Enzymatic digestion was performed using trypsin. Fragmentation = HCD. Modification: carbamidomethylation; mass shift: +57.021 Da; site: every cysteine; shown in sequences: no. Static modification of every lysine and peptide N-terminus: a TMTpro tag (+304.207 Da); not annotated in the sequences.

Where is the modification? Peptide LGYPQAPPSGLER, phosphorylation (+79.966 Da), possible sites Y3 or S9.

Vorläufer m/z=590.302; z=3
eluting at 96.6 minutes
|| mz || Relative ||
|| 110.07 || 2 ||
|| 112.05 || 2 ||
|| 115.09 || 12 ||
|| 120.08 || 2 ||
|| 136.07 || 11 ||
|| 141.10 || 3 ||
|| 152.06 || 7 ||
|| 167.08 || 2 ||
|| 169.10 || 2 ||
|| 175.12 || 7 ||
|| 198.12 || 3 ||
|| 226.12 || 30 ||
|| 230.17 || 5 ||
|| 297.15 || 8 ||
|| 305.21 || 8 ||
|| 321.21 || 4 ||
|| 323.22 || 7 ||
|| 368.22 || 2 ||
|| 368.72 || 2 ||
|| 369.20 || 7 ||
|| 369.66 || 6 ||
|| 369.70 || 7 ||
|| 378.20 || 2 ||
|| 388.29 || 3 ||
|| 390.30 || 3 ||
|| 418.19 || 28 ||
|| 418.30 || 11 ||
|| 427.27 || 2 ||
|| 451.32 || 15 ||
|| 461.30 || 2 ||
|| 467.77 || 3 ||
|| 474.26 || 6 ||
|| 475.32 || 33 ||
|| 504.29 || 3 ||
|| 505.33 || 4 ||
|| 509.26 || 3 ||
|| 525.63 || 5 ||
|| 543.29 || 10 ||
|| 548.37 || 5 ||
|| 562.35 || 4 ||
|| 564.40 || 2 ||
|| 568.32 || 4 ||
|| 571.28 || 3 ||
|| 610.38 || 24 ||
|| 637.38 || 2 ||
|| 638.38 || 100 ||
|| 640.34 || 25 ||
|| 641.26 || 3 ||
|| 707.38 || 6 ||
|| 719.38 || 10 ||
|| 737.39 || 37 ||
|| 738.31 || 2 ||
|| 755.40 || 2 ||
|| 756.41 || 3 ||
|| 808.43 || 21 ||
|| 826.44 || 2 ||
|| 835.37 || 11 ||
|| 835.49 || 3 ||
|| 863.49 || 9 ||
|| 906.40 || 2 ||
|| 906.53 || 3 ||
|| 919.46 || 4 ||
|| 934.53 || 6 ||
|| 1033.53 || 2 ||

Modified at S9: LGYPQAPPS[+79.9663]GLER. The evidence from y7++ at 418.19, b3 at 638.38 and y7 at 835.37 fits S9 and not Y3.

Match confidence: 98%
Fragment assignments: 175.12 is y1 | 474.26 is y4 | 641.26 is y5 | 738.31 is y6 | 369.66 is y6++ | 835.37 is y7 | 418.19 is y7++ | 906.40 is y8 | 418.30 is b1 | 475.32 is b2 | 638.38 is b3 | 863.49 is b5 | 934.53 is b6 | 543.29 is y5-H3PO4 | 640.34 is y6-H3PO4 | 737.39 is y7-H3PO4 | 369.20 is y7-H3PO4++ | 808.43 is y8-H3PO4 | 1033.53 is y10-H3PO4 | 390.30 is a1 | 610.38 is a3 | 835.49 is a5 | 906.53 is a6 | 141.10 is internal AP-CO | 169.10 is internal AP | 198.12 is internal PQ-CO | 226.12 is internal PQ | 297.15 is internal PQA | 136.07 is immonium Y | 305.21 is tag ion